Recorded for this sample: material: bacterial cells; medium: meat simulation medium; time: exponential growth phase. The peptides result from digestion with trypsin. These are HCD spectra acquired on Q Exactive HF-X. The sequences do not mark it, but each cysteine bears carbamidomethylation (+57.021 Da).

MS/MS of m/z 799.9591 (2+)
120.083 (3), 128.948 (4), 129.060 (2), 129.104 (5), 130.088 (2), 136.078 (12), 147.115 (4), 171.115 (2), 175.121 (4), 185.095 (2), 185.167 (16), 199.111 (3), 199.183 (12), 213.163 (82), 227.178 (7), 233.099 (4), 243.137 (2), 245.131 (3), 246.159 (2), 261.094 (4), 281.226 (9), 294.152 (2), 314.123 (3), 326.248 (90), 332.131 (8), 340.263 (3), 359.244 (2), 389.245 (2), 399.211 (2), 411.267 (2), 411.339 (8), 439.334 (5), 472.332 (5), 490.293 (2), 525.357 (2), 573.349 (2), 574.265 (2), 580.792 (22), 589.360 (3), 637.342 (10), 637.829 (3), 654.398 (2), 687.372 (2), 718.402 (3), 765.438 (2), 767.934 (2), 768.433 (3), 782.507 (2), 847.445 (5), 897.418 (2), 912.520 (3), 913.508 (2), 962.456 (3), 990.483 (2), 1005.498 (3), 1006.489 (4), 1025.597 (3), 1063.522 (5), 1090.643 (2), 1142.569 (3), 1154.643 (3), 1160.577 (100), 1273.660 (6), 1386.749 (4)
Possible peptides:
* VLLIPTDEEVMIAR	confident, 99%
Chemical formula: C71H123N17O22S; Error: +17.9 ppm; Intensity explained: 73%; Cleavages seen: 10 of 13; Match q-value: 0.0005; Observed mass: 1597.904 Da; Order not shown by the fragments: V1-L2, T6-D7, V10-M11
What each peak is:
120.083 3 n/a
128.948 4 n/a
129.060 2 n/a
129.104 5 n/a
130.088 2 n/a
136.078 12 n/a
147.115 4 n/a
171.115 2 int. PT-CO
175.121 4 y(1)
185.095 2 n/a
185.167 16 a(2)
199.111 3 int. PT
199.183 12 int. LL-CO
213.163 82 b(2)
227.178 7 int. LL
233.099 4 n/a
243.137 2 n/a
245.131 3 n/a
246.159 2 y(2)
261.094 4 n/a
281.226 9 n/a
294.152 2 n/a
314.123 3 n/a
326.248 90 b(3)
332.131 8 n/a
340.263 3 int. LLI
359.244 2 y(3)
389.245 2 n/a
399.211 2 n/a
411.267 2 n/a
411.339 8 a(4)
439.334 5 b(4)
472.332 5 n/a
490.293 2 n/a
525.357 2 n/a
573.349 2 n/a
574.265 2 n/a
580.792 22 y(10)++
589.360 3 y(5)
637.342 10 n/a
637.829 3 n/a
654.398 2 n/a
687.372 2 n/a
718.402 3 y(6)
765.438 2 n/a
767.934 2 n/a
768.433 3 n/a
782.507 2 n/a
847.445 5 y(7)
897.418 2 n/a
912.520 3 n/a
913.508 2 n/a
962.456 3 n/a
990.483 2 n/a
1005.498 3 n/a
1006.489 4 n/a
1025.597 3 n/a
1063.522 5 y(9)
1090.643 2 n/a
1142.569 3 y(10)-H2O
1154.643 3 n/a
1160.577 100 y(10)
1273.660 6 y(11)
1386.749 4 y(12)